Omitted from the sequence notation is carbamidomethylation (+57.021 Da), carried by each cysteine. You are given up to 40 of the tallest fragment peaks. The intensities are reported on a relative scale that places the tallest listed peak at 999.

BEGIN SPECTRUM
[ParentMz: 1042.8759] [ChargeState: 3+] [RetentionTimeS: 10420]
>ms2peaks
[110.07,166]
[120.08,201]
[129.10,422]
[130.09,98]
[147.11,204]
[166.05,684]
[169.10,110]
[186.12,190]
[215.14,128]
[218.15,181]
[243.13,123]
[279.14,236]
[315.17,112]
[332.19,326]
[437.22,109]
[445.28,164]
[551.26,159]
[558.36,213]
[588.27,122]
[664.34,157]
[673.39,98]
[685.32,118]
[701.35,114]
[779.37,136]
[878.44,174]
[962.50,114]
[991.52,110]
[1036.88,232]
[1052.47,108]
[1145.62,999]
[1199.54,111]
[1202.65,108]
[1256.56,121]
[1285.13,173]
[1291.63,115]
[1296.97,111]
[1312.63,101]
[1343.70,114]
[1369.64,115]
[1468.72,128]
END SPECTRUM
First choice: unidentified

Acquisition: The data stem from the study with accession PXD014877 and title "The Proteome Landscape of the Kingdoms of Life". Recorded for this sample: organism: Gallus gallus; fraction: high-pH fraction 7. Proteolytic enzyme: trypsin. Fragmentation: HCD; instrument: Q Exactive.